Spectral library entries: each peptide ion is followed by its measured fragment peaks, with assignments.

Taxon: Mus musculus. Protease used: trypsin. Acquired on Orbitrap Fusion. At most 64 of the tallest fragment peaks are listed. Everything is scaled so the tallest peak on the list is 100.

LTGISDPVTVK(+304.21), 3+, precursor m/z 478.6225
111.767 3
112.534 3
119.042 3
120.081 4
120.683 3
125.619 3
136.076 4
142.123 9
143.118 15 int. GI-CO
148.728 5
152.107 5
169.134 18
171.113 4 int. GI
171.552 4
173.129 39 int. IS-CO
175.120 5
183.114 8 int. IS-H2O
187.145 10 a(2)
197.129 19 b(2)-H2O
201.124 9 int. IS
208.264 4
214.119 4
215.140 11 b(2)
230.171 6
245.242 4
254.151 12 b(3)-H2O
264.188 5
272.162 10 b(3)
280.166 8 int. PVT-H2O
288.171 5
294.758 5
298.177 7 int. PVT
300.119 5 int. SDP
305.215 9 cleaved tag
355.162 8
357.252 10
358.799 5
380.097 5
415.278 9 y(5)-H2O^2
438.200 9
451.322 100 y(1)
456.210 7
550.391 28 y(2)
568.978 5
569.296 9 b(6)-H2O
584.108 5
587.305 12 b(6)
651.439 38 y(3)
732.501 5 y(4)-H2O
756.475 11
987.305 5
1186.946 6
1342.912 6
1387.700 6
Confidence: 0.99

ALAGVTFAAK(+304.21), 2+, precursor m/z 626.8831
120.081 10 Imm-F
157.098 5 int. GV
157.134 49 a(2)
168.561 4
183.113 12 int. VT-H2O
185.129 55 b(2)
197.129 13
200.104 7
200.140 10
201.087 8
201.124 5 int. VT
211.181 17
219.113 10 int. FA
221.129 25 int. TF-CO
228.135 29 int. AGV
230.171 12
232.178 5
239.176 17
240.135 13 int. GVT-H2O
242.151 13 int. LAG
249.124 12 int. TF
254.151 7
256.166 14 b(3)
258.146 8 int. GVT
268.166 8
270.146 19
280.374 5
283.142 7
285.193 12 a(4)
296.198 9
299.172 16
305.216 22 cleaved tag
305.695 4
310.214 10
311.173 14
313.188 29 b(4)
313.224 8
313.513 4
320.161 13 int. TFA
329.183 13 int. AGVT
347.536 5
355.200 8
359.174 4
359.210 5
367.235 12
384.262 10
388.289 12
396.226 7
403.235 6
415.235 6
420.166 5
424.359 5
451.322 81 y(1)
507.965 4
508.344 11
522.359 84 y(2)
580.348 6
593.396 100 y(3)
600.316 5
690.702 5
740.465 40 y(4)
841.513 55 y(5)
895.977 5
997.603 6 y(7)
Confidence: 0.99

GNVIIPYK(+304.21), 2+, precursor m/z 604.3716
110.258 6
125.629 6
142.500 7
143.197 6
149.134 9
149.143 7
149.148 12
149.156 17
149.161 12
149.166 27
149.171 22
149.176 28
149.186 74
149.191 28
149.196 22
149.201 25
149.205 15
149.210 15
149.215 8
149.220 12
149.224 8
149.229 7
149.234 12
155.045 14 b(2)-NH3
168.151 7
172.072 89 b(2)
181.536 19
192.666 9
205.956 9
213.161 8 int. VI
226.119 17
230.171 13
243.146 15 a(3)
245.441 7
247.365 7
249.986 8
271.141 100 b(3)
285.157 23
292.192 8
305.215 13 cleaved tag
339.204 17
384.226 23 b(4)
404.222 8
451.322 41 y(1)
614.386 27 y(2)
621.786 8
625.667 9
659.622 9
711.438 96 y(3)
789.105 8
824.522 11 y(4)
837.917 8
891.282 9
1061.112 9
Confidence: 0.99